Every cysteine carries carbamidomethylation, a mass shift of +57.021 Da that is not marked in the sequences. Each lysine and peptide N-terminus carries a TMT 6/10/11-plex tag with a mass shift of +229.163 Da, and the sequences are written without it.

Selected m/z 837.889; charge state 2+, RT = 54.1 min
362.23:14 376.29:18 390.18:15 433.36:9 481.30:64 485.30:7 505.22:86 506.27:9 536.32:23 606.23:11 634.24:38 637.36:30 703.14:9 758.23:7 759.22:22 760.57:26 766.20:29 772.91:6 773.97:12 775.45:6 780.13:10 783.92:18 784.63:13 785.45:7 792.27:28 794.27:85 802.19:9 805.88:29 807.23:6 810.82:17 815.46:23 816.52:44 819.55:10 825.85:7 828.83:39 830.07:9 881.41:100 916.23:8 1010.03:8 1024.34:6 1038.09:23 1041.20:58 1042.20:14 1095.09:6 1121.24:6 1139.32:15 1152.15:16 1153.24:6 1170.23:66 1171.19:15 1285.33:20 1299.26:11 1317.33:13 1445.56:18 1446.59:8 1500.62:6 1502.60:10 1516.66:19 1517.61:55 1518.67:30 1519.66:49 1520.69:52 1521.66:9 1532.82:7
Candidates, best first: {"CDECPFTCK": "99%"}
Elemental formula: C64[13C]8H113N15[15N]2O22S3 | Cleavages seen: 7 of 8 | Taxon: Homo sapiens | Precursor neutral mass: 1673.763 Da
Explained peaks: y(5) at 881.41, b(2) at 505.22, b(4) at 794.27, y(7) at 1170.23, y(6) at 1041.20, parent-H2O++ at 828.83, b(3) at 634.24, y(3) at 637.36, y(2) at 536.32, y(8) at 1285.33, y(1) at 376.29, b(7) at 1139.32, y(7) 13C at 1171.19, b(1) at 390.18, y(6) 13C at 1042.20, a(1) at 362.23, a(3) at 606.23, b(8) at 1299.26, b(2) 13C at 506.27, b(7)-H2O at 1121.24, y(6)-NH3 at 1024.34

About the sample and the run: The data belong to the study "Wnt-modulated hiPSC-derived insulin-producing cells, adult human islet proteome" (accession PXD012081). The sample under study is from Homo sapiens. Sample details: run type: fraction series; material: hiPSC-derived pancreatic endocrine cells and adult pancreatic islets (mixed in TMT pool); extract: basic pH reversed-phase peptide fraction. Digested with trypsin. Run on Orbitrap Fusion, fragmented with CID. Low-resolution MS/MS; allow 0.5 m/z on fragment masses.